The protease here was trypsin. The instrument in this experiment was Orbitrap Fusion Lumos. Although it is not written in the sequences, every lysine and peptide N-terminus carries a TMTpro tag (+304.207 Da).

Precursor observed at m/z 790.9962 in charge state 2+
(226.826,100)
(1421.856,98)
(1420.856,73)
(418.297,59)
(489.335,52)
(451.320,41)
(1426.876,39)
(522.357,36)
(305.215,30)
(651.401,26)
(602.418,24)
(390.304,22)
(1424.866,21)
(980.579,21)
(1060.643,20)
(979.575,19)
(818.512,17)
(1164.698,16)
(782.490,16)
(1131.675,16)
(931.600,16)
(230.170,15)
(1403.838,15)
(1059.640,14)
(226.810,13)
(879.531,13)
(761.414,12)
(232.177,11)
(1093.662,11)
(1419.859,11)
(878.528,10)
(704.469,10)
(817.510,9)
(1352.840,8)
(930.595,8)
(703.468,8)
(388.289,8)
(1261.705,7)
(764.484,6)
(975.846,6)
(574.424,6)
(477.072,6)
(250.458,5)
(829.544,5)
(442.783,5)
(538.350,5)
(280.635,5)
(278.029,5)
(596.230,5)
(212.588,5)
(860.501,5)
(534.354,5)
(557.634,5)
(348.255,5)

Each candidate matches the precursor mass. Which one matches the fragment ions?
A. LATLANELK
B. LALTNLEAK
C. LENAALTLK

B, peptide LALTNLEAK.

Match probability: 99%
Ion assignments:
305.22,cleaved tag
390.30,a1
418.30,b1
451.32,y1
489.34,b2
522.36,y2
574.42,a3
602.42,b3
651.40,y3
703.47,b4
764.48,y4
782.49,parent-NH3 2+
817.51,b5
878.53,y5
930.60,b6
979.58,y6
980.58,y6 13C
1059.64,b7